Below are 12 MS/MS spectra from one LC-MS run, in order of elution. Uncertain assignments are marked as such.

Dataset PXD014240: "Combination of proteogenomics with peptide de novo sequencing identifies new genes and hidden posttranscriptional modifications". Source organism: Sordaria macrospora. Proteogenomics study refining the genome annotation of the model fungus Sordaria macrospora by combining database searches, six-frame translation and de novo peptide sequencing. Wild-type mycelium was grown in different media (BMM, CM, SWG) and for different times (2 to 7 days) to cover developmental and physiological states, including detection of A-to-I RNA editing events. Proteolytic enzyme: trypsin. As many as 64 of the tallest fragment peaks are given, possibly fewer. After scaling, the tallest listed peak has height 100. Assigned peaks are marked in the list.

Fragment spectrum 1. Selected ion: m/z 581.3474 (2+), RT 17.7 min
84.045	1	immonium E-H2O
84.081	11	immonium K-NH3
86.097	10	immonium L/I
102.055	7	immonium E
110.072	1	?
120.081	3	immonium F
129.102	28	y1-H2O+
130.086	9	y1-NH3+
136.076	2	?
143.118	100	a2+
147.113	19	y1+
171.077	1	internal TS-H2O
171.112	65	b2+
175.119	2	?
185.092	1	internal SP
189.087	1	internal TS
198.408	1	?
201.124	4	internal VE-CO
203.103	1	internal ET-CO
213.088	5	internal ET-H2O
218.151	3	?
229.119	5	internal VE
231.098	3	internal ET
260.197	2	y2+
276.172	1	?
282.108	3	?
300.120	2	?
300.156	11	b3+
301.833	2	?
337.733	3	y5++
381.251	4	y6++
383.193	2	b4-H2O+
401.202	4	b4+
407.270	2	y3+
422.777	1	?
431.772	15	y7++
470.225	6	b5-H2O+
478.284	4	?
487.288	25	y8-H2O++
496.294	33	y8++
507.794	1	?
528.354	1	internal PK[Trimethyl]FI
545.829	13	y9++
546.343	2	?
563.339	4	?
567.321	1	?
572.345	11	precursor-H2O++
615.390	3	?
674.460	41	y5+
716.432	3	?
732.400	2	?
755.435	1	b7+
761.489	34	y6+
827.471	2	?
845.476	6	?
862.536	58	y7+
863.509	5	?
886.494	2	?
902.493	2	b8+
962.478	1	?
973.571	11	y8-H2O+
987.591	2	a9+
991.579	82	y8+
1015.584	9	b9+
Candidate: AVETSPK[Trimethyl]FIK - good, 90%

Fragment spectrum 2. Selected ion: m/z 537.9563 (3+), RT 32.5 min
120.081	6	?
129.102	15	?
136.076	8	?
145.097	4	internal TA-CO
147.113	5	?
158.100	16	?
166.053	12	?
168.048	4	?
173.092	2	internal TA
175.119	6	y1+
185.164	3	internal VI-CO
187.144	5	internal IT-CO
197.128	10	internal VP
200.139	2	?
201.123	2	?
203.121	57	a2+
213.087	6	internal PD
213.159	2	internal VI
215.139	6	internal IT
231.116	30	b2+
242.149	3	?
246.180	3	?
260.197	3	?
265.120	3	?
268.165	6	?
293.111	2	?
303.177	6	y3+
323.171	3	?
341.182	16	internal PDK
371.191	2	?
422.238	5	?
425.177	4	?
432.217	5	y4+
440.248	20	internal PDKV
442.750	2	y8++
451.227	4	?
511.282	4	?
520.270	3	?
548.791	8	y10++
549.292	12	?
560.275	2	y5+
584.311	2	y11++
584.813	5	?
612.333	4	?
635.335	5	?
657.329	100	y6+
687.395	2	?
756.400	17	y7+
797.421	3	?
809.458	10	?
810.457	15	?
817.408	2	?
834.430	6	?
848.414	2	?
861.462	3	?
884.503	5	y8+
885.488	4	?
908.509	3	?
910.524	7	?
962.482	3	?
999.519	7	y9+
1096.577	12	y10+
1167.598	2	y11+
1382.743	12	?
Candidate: MVITAPDKVPQEGAR - firm, 99%

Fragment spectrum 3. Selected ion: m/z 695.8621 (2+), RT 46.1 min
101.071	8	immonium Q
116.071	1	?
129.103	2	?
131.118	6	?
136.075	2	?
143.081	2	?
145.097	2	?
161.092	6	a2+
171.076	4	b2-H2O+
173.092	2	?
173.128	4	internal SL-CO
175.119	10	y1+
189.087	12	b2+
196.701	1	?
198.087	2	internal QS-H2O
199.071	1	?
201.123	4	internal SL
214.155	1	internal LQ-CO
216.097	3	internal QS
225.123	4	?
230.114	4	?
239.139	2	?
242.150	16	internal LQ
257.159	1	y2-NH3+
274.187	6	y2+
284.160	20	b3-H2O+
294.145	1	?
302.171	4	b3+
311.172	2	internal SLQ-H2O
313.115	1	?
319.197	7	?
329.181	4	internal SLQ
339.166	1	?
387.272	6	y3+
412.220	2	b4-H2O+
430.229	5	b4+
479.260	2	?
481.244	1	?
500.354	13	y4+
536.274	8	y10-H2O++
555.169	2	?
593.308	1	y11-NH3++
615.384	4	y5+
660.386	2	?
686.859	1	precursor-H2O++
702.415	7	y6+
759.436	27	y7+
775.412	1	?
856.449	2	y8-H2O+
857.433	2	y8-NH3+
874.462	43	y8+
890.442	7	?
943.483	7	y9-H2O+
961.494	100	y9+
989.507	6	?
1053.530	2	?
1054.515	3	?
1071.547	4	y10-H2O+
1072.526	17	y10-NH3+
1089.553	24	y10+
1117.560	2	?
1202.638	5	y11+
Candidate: TSLQSN[Deamidated]GSDLLVR - firm, 99%

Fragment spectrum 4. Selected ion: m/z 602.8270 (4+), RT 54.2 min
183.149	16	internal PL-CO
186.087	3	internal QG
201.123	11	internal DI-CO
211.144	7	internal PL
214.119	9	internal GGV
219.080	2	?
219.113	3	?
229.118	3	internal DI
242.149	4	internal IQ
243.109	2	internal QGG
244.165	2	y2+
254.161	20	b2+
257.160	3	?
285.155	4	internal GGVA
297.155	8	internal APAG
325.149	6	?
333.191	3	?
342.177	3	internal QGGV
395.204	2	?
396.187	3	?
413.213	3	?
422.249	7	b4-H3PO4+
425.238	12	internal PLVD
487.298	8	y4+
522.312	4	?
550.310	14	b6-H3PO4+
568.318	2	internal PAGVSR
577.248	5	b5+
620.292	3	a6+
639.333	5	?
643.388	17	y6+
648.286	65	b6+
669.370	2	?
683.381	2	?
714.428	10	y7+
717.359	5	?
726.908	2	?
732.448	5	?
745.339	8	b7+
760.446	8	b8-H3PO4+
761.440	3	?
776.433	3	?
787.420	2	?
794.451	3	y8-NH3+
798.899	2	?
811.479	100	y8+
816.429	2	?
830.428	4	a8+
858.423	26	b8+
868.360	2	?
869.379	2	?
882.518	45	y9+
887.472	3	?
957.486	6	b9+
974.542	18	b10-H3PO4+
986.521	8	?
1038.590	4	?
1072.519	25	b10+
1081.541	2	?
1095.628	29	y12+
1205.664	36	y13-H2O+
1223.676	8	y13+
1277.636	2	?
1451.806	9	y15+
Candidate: RPS[Phospho]VGAPLVDIQGGVAPAGVSRPK - firm, 98%

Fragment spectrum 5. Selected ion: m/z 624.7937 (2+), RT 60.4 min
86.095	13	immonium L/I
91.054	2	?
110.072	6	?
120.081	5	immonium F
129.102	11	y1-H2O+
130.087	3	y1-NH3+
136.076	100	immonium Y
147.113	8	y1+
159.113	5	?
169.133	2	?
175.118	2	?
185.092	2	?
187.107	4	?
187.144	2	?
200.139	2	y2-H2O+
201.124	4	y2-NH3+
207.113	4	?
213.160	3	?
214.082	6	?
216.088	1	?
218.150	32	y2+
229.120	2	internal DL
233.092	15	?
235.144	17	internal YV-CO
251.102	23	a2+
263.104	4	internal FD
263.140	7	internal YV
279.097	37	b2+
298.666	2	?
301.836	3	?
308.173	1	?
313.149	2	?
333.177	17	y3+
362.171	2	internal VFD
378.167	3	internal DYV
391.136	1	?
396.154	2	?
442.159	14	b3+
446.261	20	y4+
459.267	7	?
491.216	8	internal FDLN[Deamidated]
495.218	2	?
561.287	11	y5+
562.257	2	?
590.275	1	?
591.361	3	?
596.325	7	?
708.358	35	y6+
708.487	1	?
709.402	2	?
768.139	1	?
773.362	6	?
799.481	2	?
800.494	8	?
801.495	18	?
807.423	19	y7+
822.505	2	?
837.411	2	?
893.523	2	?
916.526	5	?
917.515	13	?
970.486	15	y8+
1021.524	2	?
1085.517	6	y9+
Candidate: YDYVFDLN[Deamidated]AK - firm, 99%

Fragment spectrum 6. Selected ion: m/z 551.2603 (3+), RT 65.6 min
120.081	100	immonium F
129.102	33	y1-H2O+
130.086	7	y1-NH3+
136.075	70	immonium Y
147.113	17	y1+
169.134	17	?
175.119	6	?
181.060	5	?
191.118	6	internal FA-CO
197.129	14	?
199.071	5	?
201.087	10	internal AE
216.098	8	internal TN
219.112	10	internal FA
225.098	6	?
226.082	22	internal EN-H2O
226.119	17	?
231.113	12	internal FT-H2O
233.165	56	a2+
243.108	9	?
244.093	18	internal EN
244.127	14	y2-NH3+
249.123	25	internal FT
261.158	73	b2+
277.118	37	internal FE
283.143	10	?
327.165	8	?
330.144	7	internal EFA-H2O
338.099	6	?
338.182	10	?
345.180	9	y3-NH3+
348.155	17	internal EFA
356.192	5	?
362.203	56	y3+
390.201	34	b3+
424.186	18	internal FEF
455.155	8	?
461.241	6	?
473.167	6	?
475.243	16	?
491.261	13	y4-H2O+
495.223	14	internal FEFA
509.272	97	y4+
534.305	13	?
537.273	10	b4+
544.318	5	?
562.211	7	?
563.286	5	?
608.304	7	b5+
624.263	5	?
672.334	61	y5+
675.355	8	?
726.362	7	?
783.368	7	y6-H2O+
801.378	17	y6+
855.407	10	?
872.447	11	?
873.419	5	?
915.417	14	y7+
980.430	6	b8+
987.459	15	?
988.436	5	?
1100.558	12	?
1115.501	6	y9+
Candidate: IFEFAENEYFTNK - firm, 99%

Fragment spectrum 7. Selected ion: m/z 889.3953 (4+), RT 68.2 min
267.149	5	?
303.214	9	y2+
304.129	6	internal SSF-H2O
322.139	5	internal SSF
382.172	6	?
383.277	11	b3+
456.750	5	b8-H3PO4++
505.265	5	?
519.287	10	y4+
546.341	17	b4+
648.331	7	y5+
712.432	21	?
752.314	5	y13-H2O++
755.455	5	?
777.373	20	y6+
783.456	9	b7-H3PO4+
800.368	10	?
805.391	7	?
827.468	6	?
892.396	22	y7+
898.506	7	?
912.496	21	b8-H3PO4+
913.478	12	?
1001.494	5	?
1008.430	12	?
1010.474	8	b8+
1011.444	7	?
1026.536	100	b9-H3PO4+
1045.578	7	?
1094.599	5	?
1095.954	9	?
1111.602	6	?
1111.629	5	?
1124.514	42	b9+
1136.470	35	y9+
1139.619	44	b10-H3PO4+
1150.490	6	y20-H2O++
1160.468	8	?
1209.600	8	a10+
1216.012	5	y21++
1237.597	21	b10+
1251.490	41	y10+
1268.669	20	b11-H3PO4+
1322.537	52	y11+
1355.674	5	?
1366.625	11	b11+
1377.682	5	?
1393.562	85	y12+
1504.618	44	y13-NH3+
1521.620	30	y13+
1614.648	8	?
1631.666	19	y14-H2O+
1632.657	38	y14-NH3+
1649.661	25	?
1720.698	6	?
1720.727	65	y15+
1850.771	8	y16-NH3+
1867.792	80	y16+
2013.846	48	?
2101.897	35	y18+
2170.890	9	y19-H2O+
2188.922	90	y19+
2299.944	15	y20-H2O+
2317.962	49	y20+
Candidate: LIRYPS[Phospho]AENLESSFFAQQAADEDDEESEKR - good, 95%

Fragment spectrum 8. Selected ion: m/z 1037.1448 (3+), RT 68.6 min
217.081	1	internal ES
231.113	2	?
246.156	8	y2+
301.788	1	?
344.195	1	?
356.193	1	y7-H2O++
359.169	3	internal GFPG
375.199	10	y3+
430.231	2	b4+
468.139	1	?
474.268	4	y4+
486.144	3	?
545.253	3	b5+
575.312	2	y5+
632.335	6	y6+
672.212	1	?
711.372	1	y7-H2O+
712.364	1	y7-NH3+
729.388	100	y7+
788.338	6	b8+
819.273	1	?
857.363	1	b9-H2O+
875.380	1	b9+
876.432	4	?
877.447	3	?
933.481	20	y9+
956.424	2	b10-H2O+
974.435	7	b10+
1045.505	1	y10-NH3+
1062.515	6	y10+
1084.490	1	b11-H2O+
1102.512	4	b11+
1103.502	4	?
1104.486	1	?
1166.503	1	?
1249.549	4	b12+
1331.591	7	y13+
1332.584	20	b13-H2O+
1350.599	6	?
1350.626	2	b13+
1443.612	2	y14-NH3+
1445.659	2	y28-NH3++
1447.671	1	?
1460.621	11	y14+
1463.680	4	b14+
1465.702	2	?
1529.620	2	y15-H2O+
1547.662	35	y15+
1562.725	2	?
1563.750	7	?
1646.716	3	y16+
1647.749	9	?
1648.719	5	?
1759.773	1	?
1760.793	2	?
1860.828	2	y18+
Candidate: SDKVDGGESVQFTLVSED[Dehydrated]GDEGFPGTVEAR - tentative, 50%; SDKVDGGESVQFTLVSEDGD[Dehydrated]EGFPGTVEAR - tentative, 40%
The fragments leave the site open.

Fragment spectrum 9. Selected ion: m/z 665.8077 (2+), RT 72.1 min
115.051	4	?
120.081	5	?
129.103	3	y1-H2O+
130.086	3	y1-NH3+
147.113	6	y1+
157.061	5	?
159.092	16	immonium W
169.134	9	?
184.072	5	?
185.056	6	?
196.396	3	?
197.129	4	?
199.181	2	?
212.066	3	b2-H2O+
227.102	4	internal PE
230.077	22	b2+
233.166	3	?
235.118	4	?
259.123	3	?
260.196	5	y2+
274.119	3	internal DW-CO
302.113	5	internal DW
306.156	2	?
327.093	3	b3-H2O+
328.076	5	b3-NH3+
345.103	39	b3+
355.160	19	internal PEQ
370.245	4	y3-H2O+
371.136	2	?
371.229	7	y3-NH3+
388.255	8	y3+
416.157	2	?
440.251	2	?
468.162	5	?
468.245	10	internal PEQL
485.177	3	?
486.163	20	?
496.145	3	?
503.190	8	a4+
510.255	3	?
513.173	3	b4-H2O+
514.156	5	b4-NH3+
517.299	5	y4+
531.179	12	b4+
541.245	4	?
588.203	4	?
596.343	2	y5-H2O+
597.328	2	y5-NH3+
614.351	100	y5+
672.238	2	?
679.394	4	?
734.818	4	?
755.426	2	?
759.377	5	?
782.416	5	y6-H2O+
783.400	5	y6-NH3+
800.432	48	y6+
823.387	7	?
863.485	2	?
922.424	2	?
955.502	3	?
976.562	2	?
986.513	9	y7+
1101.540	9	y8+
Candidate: NN[Deamidated]DWWPEQLK - tentative, 50%; N[Deamidated]NDWWPEQLK - tentative, 45%
The fragments leave the site open.

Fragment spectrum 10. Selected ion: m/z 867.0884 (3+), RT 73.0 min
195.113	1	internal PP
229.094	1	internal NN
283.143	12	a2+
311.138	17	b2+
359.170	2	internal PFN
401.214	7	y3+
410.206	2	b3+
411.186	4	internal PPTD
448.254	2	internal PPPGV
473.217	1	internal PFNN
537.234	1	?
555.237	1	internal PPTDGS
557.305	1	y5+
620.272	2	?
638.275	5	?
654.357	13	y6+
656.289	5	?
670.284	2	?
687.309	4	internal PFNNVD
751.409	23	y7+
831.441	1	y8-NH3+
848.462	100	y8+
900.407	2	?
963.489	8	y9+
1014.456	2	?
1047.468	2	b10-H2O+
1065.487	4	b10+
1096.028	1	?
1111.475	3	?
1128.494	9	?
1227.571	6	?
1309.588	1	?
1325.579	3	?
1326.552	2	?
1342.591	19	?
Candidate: FYVPPTDGSTPFNNVDPPPGVPER - good, 90%

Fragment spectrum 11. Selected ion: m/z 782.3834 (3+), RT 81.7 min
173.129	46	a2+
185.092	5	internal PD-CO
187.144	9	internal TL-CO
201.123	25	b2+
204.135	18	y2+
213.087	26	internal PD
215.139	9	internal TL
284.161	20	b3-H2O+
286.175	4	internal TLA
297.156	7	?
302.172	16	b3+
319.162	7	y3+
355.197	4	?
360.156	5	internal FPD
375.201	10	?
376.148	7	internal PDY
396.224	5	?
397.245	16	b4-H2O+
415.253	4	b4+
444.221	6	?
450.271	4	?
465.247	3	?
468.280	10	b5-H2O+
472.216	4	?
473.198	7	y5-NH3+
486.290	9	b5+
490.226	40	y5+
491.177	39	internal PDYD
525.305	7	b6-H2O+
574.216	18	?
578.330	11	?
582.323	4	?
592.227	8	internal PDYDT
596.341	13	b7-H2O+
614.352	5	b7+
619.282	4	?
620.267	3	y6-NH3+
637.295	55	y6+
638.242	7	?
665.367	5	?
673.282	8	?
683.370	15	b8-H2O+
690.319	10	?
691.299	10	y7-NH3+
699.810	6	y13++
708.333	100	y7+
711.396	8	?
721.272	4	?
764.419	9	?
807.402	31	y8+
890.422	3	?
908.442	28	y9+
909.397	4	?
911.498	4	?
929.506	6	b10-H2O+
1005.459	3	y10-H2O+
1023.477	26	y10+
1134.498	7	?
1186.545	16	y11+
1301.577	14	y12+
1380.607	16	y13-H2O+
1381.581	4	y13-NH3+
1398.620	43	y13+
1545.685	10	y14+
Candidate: TVTLAGASVFPDYDTVAFNGN[Deamidated]GK - fair, 80%; TVTLAGASVFPDYDTVAFN[Deamidated]GNGK - speculative, 15%
The fragments leave the site open.

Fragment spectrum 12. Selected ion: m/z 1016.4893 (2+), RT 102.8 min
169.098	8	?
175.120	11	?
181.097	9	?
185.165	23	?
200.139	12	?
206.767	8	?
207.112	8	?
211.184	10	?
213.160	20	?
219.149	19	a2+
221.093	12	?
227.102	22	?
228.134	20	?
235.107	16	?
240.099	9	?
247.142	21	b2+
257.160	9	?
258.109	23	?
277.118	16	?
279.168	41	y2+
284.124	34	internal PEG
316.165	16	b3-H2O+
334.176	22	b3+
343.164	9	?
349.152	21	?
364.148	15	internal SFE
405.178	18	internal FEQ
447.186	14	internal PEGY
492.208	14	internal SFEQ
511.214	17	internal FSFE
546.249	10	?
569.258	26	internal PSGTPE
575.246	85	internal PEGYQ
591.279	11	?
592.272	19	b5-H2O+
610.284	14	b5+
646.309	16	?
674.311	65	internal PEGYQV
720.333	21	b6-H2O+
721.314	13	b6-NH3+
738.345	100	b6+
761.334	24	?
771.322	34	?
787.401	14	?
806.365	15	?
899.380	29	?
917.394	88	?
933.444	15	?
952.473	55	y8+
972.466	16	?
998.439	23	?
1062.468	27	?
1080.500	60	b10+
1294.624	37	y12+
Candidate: VFSFEQPSGTPEGYQVLF - good, 90%